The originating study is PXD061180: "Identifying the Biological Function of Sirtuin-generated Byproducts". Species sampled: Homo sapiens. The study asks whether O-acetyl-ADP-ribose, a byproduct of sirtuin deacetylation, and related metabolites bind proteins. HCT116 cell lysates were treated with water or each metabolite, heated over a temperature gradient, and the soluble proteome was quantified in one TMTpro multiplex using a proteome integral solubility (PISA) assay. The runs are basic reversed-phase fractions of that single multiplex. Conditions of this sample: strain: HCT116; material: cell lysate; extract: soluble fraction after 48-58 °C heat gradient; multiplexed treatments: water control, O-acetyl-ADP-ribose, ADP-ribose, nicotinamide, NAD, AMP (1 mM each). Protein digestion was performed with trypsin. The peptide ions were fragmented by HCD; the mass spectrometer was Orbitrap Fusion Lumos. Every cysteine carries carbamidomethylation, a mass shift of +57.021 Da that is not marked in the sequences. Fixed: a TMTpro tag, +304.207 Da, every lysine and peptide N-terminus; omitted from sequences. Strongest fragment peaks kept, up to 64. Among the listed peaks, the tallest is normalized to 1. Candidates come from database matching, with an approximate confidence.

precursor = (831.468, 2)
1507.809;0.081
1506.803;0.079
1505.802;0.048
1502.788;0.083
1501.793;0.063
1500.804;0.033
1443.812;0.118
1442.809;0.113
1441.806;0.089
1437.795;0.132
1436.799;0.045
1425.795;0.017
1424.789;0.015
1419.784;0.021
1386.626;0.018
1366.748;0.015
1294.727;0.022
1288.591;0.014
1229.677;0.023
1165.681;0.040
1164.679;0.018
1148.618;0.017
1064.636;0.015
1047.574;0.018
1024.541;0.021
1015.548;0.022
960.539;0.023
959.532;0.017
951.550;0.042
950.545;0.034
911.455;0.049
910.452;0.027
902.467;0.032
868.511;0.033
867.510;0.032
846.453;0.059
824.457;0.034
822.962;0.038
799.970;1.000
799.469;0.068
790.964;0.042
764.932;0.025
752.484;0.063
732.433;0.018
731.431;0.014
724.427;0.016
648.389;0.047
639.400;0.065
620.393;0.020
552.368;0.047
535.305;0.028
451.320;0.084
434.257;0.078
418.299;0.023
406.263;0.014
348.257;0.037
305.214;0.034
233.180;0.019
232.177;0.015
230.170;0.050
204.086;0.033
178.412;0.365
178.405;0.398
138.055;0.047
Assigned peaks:
| m/z | ion |
|---|---|
| 451.320 | y1 |
| 552.368 | y2 |
| 639.400 | y3 |
| 752.484 | y4 |
| 867.510 | y5 |
| 434.257 | b1 |
| 535.305 | b2 |
| 648.389 | b3 |
| 910.452 | b5 |
| 950.545 | y6-CH4SO |
| 1164.679 | y8-CH4SO |
| 731.431 | b4-CH4SO |
| 846.453 | b5-CH4SO |
| 959.532 | b6-CH4SO |
| 406.263 | a1 |
| 620.393 | a3 |
| 799.469 | p-CH4SO(2+) |
| 822.962 | p-NH3(2+) |
| 305.214 | intact tag |
| 868.511 | y5+i |
Suggested sequence: ETLM(+15.99)DLSTK (confidence 90%)
Modified residues: oxidation on M4; Elemental formula: C59[13C]14H126N12[15N]4O24S; Explained intensity: 19%; Bonds covered: 8 of 8; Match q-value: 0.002; Protein: Carbamoyl-phosphate synthase [ammonia], mitochondrial (CPS1, P31327); Protein's organism: Homo sapiens; Measured neutral mass: 1660.921 Da; Stretches of unproven order: none